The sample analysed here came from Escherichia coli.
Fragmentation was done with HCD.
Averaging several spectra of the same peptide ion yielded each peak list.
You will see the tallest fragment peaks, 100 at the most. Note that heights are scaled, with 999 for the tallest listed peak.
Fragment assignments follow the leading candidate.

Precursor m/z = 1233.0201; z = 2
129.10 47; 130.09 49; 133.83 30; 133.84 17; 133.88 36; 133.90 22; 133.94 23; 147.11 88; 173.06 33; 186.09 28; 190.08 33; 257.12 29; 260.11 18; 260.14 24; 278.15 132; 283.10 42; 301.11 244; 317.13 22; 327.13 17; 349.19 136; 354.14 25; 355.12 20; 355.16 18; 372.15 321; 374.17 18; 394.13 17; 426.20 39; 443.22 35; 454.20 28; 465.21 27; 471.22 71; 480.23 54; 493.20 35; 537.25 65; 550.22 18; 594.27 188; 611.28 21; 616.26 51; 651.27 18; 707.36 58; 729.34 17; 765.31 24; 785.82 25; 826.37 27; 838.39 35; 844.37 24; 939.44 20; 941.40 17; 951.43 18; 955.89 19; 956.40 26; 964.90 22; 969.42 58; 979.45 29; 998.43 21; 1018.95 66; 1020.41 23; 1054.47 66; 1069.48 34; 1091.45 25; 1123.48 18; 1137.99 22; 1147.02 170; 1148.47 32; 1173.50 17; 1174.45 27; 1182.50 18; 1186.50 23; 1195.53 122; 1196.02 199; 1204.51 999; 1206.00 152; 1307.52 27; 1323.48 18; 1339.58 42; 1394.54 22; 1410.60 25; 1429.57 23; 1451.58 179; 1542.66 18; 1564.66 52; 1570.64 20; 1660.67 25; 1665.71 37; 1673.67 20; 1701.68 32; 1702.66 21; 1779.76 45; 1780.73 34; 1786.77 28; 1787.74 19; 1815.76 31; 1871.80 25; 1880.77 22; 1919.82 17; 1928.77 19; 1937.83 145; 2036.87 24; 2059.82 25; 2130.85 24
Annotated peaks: 147.11 is y1 +K, 278.15 is y2 +M, 349.19 is y3 +A, 480.23 is y4 +M, 537.25 is y5 +G, 594.27 is y6 +G, 707.36 is y7 +L, 838.39 is y8 +M, 998.43 is y9 +C[+57.0215], 1069.48 is y10 +A, 129.10 is y1-H2O, 130.09 is y1-NH3, 260.14 is y2-H2O, 283.10 is b3-NH3, 354.14 is b4-NH3, 611.28 is b7-NH3, 826.37 is b9-NH3
Possible identities:
* NGQAVGTNTIGSSE[+79.9663]AC[+57.0215]MLGGMAMK (probable)
Modified residues: phosphorylation on E14 and carbamidomethylation on C16
Chemical formula: C94H162N29O38PS4
Share of listed intensity explained: 19%
Backbone bonds with an ion: 10 of 23
Residues whose order the peaks leave open: N1-E14